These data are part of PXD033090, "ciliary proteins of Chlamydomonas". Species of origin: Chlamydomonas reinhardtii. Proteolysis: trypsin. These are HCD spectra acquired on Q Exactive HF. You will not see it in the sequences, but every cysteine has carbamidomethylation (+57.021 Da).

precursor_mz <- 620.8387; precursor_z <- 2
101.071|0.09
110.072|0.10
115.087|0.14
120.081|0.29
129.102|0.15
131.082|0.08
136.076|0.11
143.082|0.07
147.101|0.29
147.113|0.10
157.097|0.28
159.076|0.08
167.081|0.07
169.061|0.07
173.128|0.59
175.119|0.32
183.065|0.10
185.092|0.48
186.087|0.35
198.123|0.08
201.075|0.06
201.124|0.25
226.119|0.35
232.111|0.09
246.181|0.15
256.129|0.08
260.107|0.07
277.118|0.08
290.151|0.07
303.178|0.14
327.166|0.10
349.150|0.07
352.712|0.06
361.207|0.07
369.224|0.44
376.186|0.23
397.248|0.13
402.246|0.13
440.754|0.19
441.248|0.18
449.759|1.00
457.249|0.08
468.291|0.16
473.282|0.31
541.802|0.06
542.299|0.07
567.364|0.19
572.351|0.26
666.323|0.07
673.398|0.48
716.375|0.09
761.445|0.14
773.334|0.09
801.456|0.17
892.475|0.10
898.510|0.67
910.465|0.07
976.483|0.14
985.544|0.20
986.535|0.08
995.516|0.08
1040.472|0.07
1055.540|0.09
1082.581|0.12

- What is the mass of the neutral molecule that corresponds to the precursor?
  Result 1239.663 Da; calc: (m/z − 1.00728) × 2.

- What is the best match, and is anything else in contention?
  #1 ASPSPQTVAVAGR 99%

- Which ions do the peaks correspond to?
  - y9++, 449.759
- y9, 898.510
- y7, 673.398
- y1, 175.119
- y5, 473.282
- y6, 572.351
- y10, 985.544
- y9-H2O++, 440.754
- y9-NH3++, 441.248
- y8, 801.456
- y3, 303.178
- y4, 402.246
- internal-PQT, 327.166
- imm Q, 101.071
- b2, 159.076
- a2, 131.082
- b3, 256.129
- y11++ M+1, 542.299
- y11++, 541.802
Probably mixed in: GQYMGHVVPPR (2+, m/z 620.82): b2 186.087, b3 349.150, y3 369.224, y4 468.291, y5 567.364, y7 761.445, y9 1055.540